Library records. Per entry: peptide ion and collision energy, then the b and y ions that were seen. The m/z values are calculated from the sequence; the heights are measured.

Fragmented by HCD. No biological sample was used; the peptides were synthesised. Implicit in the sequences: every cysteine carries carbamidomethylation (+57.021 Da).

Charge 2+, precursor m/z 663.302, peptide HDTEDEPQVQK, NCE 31
(147.113,42) [y1]; (253.093,100) [b2]; (275.171,30) [y2];
(354.141,10) [b3]; (374.240,17) [y3]; (476.686,18) [b8^2];
(483.183,11) [b4]; (598.210,28) [b5]; (599.351,45) [y5];
(727.253,58) [b6]; (728.394,14) [y6]; (843.421,9) [y7];
(952.364,37) [b8]; (972.463,18) [y8]; (1051.433,28) [b9];
(1073.511,55) [y9]; (1179.491,12) [b10]; (1188.538,44) [y10]

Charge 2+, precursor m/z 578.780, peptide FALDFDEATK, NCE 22
(147.113,14) [y1]; (219.113,94) [b2]; (332.197,19) [b3];
(447.224,17) [b4]; (448.240,5) [y4]; (469.727,32) [y8^2];
(505.245,6) [y9^2]; (563.267,11) [y5]; (594.292,4) [b5];
(710.336,29) [y6]; (825.362,60) [y7]; (938.447,100) [y8];
(1009.484,17) [y9]

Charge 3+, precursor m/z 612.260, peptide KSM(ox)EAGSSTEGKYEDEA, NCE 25
(216.134,2) [b2]; (219.098,5) [y2]; (334.124,6) [y3];
(354.155,4) [b7^2]; (363.170,2) [b3]; (448.195,3) [b9^2];
(470.698,4) [y8^2]; (492.212,3) [b4]; (512.716,7) [b10^2];
(521.222,5) [y9^2]; (541.227,2) [b11^2]; (563.249,9) [b5];
(605.274,4) [b12^2]; (620.271,11) [b6]; (686.806,17) [b13^2];
(707.303,23) [b7]; (751.327,30) [b14^2]; (754.325,5) [y6];
(794.335,24) [b8]; (808.841,100) [b15^2]; (811.347,39) [y7];
(873.362,87) [b16^2]; (895.383,14) [b9]; (940.389,20) [y8];
(1024.425,7) [b10]; (1041.437,5) [y9]

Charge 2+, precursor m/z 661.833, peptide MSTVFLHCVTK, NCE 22
(147.113,11) [y1]; (219.080,9) [b2]; (248.160,16) [y2];
(320.127,11) [b3]; (347.229,2) [y3]; (419.196,13) [b4];
(452.739,3) [y7^2]; (502.273,14) [y8^2]; (507.260,27) [y4];
(552.797,55) [y9^2]; (566.264,7) [b5]; (596.313,37) [y10^2];
(644.318,61) [y5]; (679.348,3) [b6]; (757.403,38) [y6];
(816.407,17) [b7]; (904.471,100) [y7]; (976.438,3) [b8];
(1003.539,21) [y8]; (1075.506,16) [b9]; (1104.587,17) [y9];
(1176.554,11) [b10]; (1191.619,12) [y10]

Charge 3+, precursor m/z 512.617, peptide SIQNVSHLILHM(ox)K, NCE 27
(147.113,2) [y1]; (201.123,21) [b2]; (272.649,1) [y4^2];
(294.148,4) [y2]; (329.182,3) [b3]; (385.733,1) [y6^2];
(431.207,4) [y3]; (440.238,12) [b8^2]; (443.225,1) [b4];
(454.263,2) [y7^2]; (497.779,7) [y8^2]; (542.293,1) [b5];
(544.291,7) [y4]; (547.313,6) [y9^2]; (604.334,29) [y10^2];
(657.375,4) [y5]; (668.364,100) [y11^2]; (724.906,1) [y12^2];
(770.459,2) [y6]; (879.468,1) [b8]; (907.518,2) [y7];
(994.550,3) [y8]; (1093.619,1) [y9]

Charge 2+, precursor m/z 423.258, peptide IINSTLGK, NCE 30
(147.113,8) [y1]; (204.134,10) [y2]; (227.175,17) [b2];
(317.218,12) [y3]; (341.218,1) [b3]; (366.716,1) [y7^2];
(418.266,7) [y4]; (505.298,12) [y5]; (529.298,1) [b5];
(619.341,100) [y6]; (732.425,36) [y7]

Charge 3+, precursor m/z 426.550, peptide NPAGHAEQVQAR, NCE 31
(175.119,22) [y1]; (212.103,11) [b2]; (246.156,26) [y2];
(374.215,100) [y3]; (469.744,29) [y8^2]; (473.283,59) [y4];
(498.254,21) [y9^2]; (533.773,34) [y10^2]; (582.299,16) [y11^2];
(601.342,41) [y5]; (730.384,30) [y6]; (801.421,24) [y7]

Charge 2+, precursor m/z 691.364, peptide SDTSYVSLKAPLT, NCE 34
(120.066,30) [y1]; (203.066,92) [b2]; (233.150,14) [y2];
(304.114,46) [b3]; (330.202,100) [y3]; (391.146,15) [b4];
(401.239,59) [y4]; (529.334,41) [y5]; (554.209,15) [b5];
(642.419,12) [y6]; (653.278,7) [b6]; (729.451,34) [y7];
(740.310,3) [b7]; (828.519,19) [y8]; (853.394,3) [b8];
(981.489,2) [b9]; (991.582,5) [y9]; (1052.526,19) [b10];
(1078.614,2) [y10]; (1149.579,1) [b11]

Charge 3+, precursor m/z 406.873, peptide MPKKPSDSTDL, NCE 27
(132.102,51) [y1]; (229.101,4) [b2]; (247.129,8) [y2];
(357.195,3) [b3]; (392.705,4) [b7^2]; (436.221,4) [b8^2];
(485.290,3) [b4]; (486.745,9) [b9^2]; (544.258,100) [b10^2];
(669.375,1) [b6]; (784.402,2) [b7]

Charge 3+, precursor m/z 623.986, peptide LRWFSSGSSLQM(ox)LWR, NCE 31
(175.119,46) [y1]; (270.192,9) [b2]; (311.163,5) [y4^2];
(345.690,2) [b5^2]; (361.198,55) [y2]; (375.192,11) [y5^2];
(417.716,3) [b7^2]; (431.734,10) [y6^2]; (456.272,4) [b3];
(461.233,6) [b8^2]; (474.282,39) [y3]; (561.291,2) [b10^2];
(603.340,25) [b4]; (621.318,63) [y4]; (625.320,3) [b11^2];
(690.372,22) [b5]; (698.838,6) [b12^2]; (749.376,100) [y5];
(777.404,14) [b6]; (834.426,34) [b7]; (862.460,22) [y6];
(921.458,20) [b8]; (949.492,16) [y7]; (1008.490,41) [b9];
(1036.524,14) [y8]; (1093.546,9) [y9]; (1121.574,12) [b10];
(1249.632,4) [b11]

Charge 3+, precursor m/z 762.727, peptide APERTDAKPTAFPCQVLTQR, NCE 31
(169.097,2) [b2]; (175.119,5) [y1]; (303.178,2) [y2];
(404.225,6) [y3]; (435.227,4) [b8^2]; (452.737,2) [y7^2];
(454.241,2) [b4]; (483.754,6) [b9^2]; (501.263,41) [y8^2];
(517.309,9) [y4]; (534.278,6) [b10^2]; (569.796,12) [b11^2];
(574.798,8) [y9^2]; (616.378,8) [y5]; (643.330,27) [b12^2];
(670.315,20) [b6]; (691.857,2) [b13^2]; (709.366,9) [y12^2];
(741.353,15) [b7]; (744.436,11) [y6]; (773.414,1) [y13^2];
(808.932,2) [y14^2]; (835.901,1) [b15^2]; (869.448,32) [b8];
(885.436,1) [b16^2]; (904.467,13) [y7]; (966.500,2) [b9];
(1001.520,100) [y8]; (1067.548,2) [b10]; (1138.585,4) [b11];
(1148.588,16) [y9]; (1219.625,7) [y10]; (1285.654,10) [b12];
(1320.673,4) [y11]; (1417.726,4) [y12]

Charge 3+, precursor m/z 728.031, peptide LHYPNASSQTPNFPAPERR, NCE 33
(166.114,2) [y2^2]; (175.119,7) [y1]; (251.150,59) [b2];
(331.220,5) [y2]; (363.206,2) [y6^2]; (414.214,33) [b3];
(542.288,1) [y9^2]; (656.841,1) [y11^2]; (696.346,2) [b6];
(700.357,2) [y12^2]; (725.405,2) [y6]; (743.873,4) [y13^2];
(779.392,6) [y14^2]; (836.414,6) [y15^2]; (884.940,100) [y16^2];
(966.472,44) [y17^2]; (1035.001,1) [y18^2]; (1083.569,2) [y9]

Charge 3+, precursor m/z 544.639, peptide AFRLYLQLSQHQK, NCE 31
(147.113,31) [y1]; (275.171,17) [y2]; (314.164,20) [y5^2];
(326.184,6) [b5^2]; (370.706,20) [y6^2]; (375.214,6) [b3];
(382.726,14) [b6^2]; (412.230,27) [y3]; (446.756,17) [b7^2];
(488.298,6) [b4]; (503.298,4) [b8^2]; (540.289,7) [y4];
(627.321,100) [y5]; (651.361,87) [b5]; (707.402,5) [y11^2];
(740.405,80) [y6]; (764.445,97) [b6]; (780.936,7) [y12^2];
(868.464,15) [y7]; (892.504,75) [b7]; (1220.679,6) [b10]

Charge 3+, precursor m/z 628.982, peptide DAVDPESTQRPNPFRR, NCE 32
(175.119,19) [y1]; (187.071,34) [b2]; (286.140,10) [b3];
(288.174,1) [y4^2]; (401.167,6) [b4]; (471.773,1) [y7^2];
(535.802,2) [y8^2]; (575.341,1) [y4]; (586.326,3) [y9^2];
(629.842,17) [y10^2]; (694.363,10) [y11^2]; (742.889,100) [y12^2];
(786.437,1) [y6]; (800.403,30) [y13^2]; (849.937,7) [y14^2];
(855.913,1) [b15^2]